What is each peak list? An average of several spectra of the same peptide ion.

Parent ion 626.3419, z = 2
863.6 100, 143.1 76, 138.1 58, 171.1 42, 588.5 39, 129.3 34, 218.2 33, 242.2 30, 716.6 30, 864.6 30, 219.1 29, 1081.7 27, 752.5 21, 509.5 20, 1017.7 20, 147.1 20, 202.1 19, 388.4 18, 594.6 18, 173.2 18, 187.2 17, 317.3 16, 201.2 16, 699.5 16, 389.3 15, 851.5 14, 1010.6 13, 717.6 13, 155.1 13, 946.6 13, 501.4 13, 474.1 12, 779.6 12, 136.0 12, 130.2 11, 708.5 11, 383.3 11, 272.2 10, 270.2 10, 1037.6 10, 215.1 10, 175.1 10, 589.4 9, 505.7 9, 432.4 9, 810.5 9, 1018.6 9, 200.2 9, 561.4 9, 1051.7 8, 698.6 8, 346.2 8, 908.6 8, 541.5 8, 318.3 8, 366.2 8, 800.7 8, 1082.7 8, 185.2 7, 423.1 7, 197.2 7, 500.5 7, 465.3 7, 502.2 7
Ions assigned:
863.6  y8
143.1  a2
171.1  b2
588.5  y6
218.2  y2
242.2  b3
716.6  y7
1081.7  y10
1017.7  b10-NH3
147.1  y1
388.4  y4
317.3  y3
201.2  y2-NH3
699.5  y7-NH3
389.3  b4
1010.6  y9
717.6  y7 M+1
501.4  y5
589.4  y6 M+1
432.4  y8++
1018.6  b10-NH3 M+1
200.2  y2-H2O
541.5  y10++
1082.7  y10 M+1
Candidate: AVAM(ox)FQSLAVAK
Posterior probability: 99%
Modified residues: oxidation on M4; Molecular formula: C56H94N14O16S; Theoretical neutral mass: 1250.6693 Da

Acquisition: The specimen is from Zea mays. Peptides were fragmented with HCD. Fragment tolerance: 0.5 m/z.